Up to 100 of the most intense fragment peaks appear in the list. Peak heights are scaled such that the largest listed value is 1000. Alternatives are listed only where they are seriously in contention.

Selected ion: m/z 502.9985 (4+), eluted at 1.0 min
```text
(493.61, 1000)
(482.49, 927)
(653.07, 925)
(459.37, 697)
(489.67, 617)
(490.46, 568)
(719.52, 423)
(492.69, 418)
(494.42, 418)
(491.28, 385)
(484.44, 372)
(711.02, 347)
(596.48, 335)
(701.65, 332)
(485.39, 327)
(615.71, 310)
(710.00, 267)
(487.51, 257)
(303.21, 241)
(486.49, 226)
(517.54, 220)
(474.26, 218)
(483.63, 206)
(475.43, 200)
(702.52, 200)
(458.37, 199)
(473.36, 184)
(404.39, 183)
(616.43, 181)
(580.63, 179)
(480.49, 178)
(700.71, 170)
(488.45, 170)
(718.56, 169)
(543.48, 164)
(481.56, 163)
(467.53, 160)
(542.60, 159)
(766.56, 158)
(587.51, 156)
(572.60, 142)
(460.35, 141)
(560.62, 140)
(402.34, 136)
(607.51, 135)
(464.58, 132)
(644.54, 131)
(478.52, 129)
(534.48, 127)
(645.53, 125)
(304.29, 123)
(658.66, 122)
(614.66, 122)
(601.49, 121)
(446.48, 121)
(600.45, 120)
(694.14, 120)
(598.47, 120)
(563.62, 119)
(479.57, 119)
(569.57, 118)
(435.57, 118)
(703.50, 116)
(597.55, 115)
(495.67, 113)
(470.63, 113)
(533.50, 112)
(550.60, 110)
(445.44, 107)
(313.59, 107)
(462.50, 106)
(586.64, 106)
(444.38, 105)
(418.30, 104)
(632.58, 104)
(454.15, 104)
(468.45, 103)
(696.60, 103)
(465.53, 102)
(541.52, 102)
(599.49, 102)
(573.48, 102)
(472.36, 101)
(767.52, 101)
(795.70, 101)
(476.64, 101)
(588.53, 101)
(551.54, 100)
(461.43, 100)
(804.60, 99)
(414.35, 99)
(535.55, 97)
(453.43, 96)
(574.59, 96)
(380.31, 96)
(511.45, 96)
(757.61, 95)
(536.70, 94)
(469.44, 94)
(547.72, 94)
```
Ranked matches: not identified
Neutral mass: 2007.965 Da

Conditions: Proteins were cut into peptides with trypsin. Data were collected on LTQ Orbitrap Velos. Fragment m/z values are accurate only to about 0.5.